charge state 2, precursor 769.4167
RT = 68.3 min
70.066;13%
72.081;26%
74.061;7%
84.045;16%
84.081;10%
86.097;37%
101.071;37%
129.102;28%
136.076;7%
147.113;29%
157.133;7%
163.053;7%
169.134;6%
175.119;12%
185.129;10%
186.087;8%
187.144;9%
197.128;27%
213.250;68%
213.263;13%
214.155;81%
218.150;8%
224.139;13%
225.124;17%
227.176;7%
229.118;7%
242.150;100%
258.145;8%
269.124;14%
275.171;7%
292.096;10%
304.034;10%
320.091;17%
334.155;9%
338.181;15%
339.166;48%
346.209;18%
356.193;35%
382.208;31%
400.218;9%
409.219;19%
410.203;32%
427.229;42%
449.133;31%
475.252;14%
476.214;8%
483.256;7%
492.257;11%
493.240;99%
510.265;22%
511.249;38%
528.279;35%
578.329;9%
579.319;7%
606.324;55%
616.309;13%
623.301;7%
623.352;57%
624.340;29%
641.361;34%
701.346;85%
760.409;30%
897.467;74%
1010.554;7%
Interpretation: QLNATLPVPEEAQK - 99%
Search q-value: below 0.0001 | From protein: Dehydrogenase (CNAG_06759, J9VI27) | Protein positions: 257-270 | Organism: Cryptococcus neoformans | Measured neutral mass: 1536.819 Da | Stretches of unproven order: Q1-L2, P7-V8, P9-E10
Peaks accounted for:
- b2, 242.15
- y6, 701.35
- a2, 214.16
- y8, 897.47
- b6-H2O, 623.35
- b3-NH3, 339.17
- b4, 427.23
- b5-NH3, 511.25
- L/I immonium, 86.10
- a1, 101.07
- b3, 356.19
- b5, 528.28
- b6, 641.36
- b4-NH3, 410.20
- prec-H2O++, 760.41
- y1, 147.11
- b6-NH3, 624.34
- y1-H2O, 129.10
- int. PV, 197.13
- V immonium, 72.08
- b5-H2O, 510.27
- b4-H2O, 409.22
- y3, 346.21
- b2-NH3, 225.12
- E-H2O immonium, 84.05
- b3-H2O, 338.18
- y4, 475.25
- P immonium, 70.07
- b2-H2O, 224.14
- K-NH3 immonium, 84.08
- int. LNAT, 400.22
- int. NA, 186.09
- y2-NH3, 258.15
- y2, 275.17
- T immonium, 74.06
- int. PVPEEA, 623.30
- y9, 1010.55
- int. PV-CO, 169.13

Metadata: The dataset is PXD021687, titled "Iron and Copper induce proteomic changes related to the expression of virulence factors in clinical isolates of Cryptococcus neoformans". Sample from Cryptococcus neoformans VNI. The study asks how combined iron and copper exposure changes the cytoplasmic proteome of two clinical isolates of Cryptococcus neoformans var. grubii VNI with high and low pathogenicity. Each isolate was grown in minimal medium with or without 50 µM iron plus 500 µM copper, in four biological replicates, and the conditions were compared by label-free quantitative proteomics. Cells were broken by bead beating in lysis buffer and the cytoplasmic extract was cleaned on a concentrator gel. Proteins were reduced, alkylated and digested in-gel with trypsin. Label-free nanoLC-MS/MS was run on an EASY-nLC1000 with a Q Exactive HF. Sample conditions: strain: clinical isolate 2807 (VNI); material: cytoplasmic protein extract of yeast cells; medium: minimal medium. Digestion protease: trypsin. Note that the instrument was Q Exactive HF.